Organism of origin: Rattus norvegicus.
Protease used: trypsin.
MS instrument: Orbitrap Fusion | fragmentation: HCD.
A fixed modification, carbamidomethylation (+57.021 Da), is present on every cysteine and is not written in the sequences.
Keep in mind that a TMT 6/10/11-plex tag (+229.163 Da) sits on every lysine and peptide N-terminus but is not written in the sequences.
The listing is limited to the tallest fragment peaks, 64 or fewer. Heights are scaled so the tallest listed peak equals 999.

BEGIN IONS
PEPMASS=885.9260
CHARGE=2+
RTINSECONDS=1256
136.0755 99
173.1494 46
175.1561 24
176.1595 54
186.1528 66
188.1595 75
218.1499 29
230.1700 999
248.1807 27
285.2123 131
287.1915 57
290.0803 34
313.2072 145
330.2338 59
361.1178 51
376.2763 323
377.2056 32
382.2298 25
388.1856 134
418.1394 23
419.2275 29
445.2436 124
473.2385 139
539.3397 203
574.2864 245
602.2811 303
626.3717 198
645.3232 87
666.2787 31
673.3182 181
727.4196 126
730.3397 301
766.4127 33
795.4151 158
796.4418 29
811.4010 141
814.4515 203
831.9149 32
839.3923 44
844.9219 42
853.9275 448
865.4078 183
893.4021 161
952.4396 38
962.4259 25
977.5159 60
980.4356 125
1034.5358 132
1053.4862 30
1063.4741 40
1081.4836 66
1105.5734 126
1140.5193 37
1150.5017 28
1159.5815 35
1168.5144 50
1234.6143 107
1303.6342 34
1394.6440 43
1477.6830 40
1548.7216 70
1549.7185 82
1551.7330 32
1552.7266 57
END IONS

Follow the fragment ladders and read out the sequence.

Precursor: m/z 885.9260; charge: 2+; neutral mass: 1769.837 Da.

y series, read from the C-terminus, starting from water plus a proton (19.018):
y1 376.2763: +357.2585 = K(+229.16)
y2 539.3397: +163.0634 = Y
y3 626.3717: +87.0320 = S
y4 727.4196: +101.0479 = T
y5 814.4515: +87.0319 = S
y6 977.5159: +163.0644 = Y
y7 1034.5358: +57.0199 = G
y8 1105.5734: +71.0376 = A
y9 1234.6143: +129.0409 = E
y10 1394.6440: +160.0297 = C(+57.02)
Interval from the last y ion to the full peptide (MH+): 376.20 = M(+15.99) with the terminal +229.16

Starting from a proton (1.007), the b series reads from the N-terminus:
b1 377.2056: +376.1983 = M(+15.99) with the terminal +229.16
b3 666.2787: +289.0731 = a gap that could be C(+57.02) + E

The matched sequence, M[Oxidation]CEAGYSTSYK, has a theoretical mass of 1769.837 Da.

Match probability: 99%
Explained peaks: 136.0755 (imm(Y)), 230.1700 (cleaved tag), 361.1178 (CEA internal), 376.2763 (y1), 377.2056 (b1), 418.1394 (CEAG internal), 473.2385 (b2-CH4SO), 539.3397 (y2), 602.2811 (b3-CH4SO), 626.3717 (y3), 666.2787 (b3), 673.3182 (b4-CH4SO), 727.4196 (y4), 730.3397 (b5-CH4SO), 796.4418 (y5-H2O), 814.4515 (y5), 853.9275 (precursor-CH4SO²⁺), 893.4021 (b6-CH4SO), 977.5159 (y6), 980.4356 (b7-CH4SO), 1034.5358 (y7), 1081.4836 (b8-CH4SO), 1105.5734 (y8), 1168.5144 (b9-CH4SO), 1234.6143 (y9), 1394.6440 (y10)